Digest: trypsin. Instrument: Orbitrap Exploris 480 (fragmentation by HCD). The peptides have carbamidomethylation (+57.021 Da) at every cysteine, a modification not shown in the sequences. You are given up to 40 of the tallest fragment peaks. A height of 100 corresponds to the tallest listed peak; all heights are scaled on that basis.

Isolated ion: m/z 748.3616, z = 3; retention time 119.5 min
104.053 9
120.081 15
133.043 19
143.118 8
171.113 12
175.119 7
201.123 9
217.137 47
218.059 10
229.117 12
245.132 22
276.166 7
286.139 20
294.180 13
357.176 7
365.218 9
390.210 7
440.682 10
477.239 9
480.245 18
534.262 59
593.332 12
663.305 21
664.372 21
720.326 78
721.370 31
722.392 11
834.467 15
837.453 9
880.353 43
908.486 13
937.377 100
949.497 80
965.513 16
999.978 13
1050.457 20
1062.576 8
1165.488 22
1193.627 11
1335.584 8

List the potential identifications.
MLPPVADLAGLDLGCGEGSNTR 0.99

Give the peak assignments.
Imm-M	104.053
Imm-C(cam)	133.043
int. VA-CO	143.118
int. VA	171.113
y1+	175.119
int. DL-CO	201.123
a2+	217.137
int. GC	218.059
int. DL	229.117
b2+	245.132
y2+	276.166
int. VAD	286.139
int. PPV	294.180
int. DLAG	357.176
int. PPVA	365.218
y3+	390.210
y8++	440.682
y4+	477.239
int. PPVAD	480.245
y5+	534.262
int. PPVADL	593.332
y6+	663.305
y7+	720.326
b8+	837.453
y8+	880.353
b9+	908.486
y9+	937.377
b10+	965.513
y20++	999.978
y10+	1050.457
y11+	1165.488
b12+	1193.627
y13+	1335.584

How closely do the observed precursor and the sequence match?
The deviation from the calculated m/z of 748.3647 is -4.1 ppm.

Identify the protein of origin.
Methyltransferase (RL3009, Q1MEX7, Rhizobium johnstonii), residues 40 to 61.